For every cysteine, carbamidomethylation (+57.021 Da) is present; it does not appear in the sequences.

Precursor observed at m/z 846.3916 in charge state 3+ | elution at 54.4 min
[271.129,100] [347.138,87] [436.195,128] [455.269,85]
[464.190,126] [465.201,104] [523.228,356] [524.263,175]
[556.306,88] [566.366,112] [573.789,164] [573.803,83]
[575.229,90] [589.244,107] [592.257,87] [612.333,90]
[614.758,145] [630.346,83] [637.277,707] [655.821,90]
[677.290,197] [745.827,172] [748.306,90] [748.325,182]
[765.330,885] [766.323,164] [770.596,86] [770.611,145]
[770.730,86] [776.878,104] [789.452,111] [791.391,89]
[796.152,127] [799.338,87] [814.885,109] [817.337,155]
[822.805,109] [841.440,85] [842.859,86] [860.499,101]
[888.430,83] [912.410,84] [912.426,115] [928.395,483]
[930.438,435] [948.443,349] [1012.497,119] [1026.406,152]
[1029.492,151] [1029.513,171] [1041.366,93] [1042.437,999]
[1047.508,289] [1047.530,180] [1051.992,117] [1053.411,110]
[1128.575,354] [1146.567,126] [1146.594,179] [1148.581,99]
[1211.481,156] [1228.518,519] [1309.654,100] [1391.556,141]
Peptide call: GMGTASTAASIVVYWNYQNSTCR (confidence 99%)
Modified residues: only the fixed ones
Chemical formula: C108H165N31O36S2
Calculated mass: 2536.1475 Da
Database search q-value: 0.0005
Protein: Protease 1 (P15636)
Termini: one end was not made by the enzyme
Marked peaks:
347.138 b4
436.195 y3
464.190 internal-YWN
523.228 y4
614.758 y9++
637.277 y5
677.290 b8
745.827 y11++
748.306 y6-NH3
748.325 b9
765.330 y6
817.337 b10-H2O
928.395 y7
930.438 b11-H2O
948.443 b11
1029.513 b12-H2O
1042.437 y8
1047.508 b12
1051.992 y18-NH3++
1128.575 b13-H2O
1146.594 b13
1211.481 y9-NH3
1228.518 y9
1309.654 b14
1391.556 y10

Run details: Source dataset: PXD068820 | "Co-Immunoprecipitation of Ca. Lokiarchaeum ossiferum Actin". The material is from Candidatus Lokiarchaeum ossiferum. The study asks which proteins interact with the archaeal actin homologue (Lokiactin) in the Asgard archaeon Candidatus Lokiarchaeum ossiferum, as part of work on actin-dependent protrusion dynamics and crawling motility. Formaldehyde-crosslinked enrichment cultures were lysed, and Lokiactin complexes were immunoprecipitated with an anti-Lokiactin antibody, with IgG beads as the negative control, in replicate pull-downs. Sample details: material: formaldehyde-crosslinked cell lysate; treatment: anti-Lokiactin antibody pull-down; extract: immunoprecipitation, on-bead digest. The protease here was trypsin. The instrument used was timsTOF HT.